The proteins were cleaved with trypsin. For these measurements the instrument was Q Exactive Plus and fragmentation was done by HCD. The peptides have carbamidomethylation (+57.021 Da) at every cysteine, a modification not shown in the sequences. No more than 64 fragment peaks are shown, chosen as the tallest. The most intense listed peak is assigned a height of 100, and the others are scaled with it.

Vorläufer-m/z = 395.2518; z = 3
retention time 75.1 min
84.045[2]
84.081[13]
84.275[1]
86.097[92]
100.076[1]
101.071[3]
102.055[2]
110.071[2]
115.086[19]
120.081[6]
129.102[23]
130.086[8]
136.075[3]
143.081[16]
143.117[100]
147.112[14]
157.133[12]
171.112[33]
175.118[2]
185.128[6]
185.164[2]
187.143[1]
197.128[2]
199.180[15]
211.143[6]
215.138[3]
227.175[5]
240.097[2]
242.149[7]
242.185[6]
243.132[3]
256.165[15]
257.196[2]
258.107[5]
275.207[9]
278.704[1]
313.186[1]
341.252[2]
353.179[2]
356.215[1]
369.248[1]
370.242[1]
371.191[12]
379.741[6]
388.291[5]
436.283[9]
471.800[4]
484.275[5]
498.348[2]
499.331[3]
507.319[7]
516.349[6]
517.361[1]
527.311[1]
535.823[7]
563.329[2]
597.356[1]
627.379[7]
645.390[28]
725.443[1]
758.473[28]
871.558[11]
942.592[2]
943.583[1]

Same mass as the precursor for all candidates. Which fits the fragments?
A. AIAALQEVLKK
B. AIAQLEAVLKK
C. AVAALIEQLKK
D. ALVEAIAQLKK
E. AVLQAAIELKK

C, i.e. AVAALIEQLKK. b and y ions matched to peaks: 5 for A, 5 for B, 15 for C, 7 for D and 5 for E.

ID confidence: very strong, 99%
Peak labels: imm. E-H2O (84.045); imm. K-NH3 (84.081); imm. L/I (86.097); imm. Q (101.071); imm. E (102.055); int. AA-CO (115.086); y1-H2O (129.102); y1-NH3 (130.086); int. AA (143.081); a2 (143.117); y1 (147.112); int. AL-CO (157.133); b2 (171.112); int. AL (185.128); int. LI-CO (199.180); int. IE-CO (215.138); int. LI (227.175); int. EQ-H2O (240.097); b3 (242.149); int. LK (242.185); int. IE (243.132); int. AAL (256.165); y2-H2O (257.196); int. EQ (258.107); y2 (275.207); b4 (313.186); int. IEQ-H2O (353.179); int. LIE (356.215); int. AALI (369.248); int. QLK (370.242); int. IEQ (371.191); y6++ (379.741); y3 (388.291); y7++ (436.283); y8++ (471.800); int. LIEQ (484.275); y9++ (507.319); y4 (516.349); y5-H2O (627.379); y5 (645.390); y6 (758.473); y7 (871.558); y8 (942.592)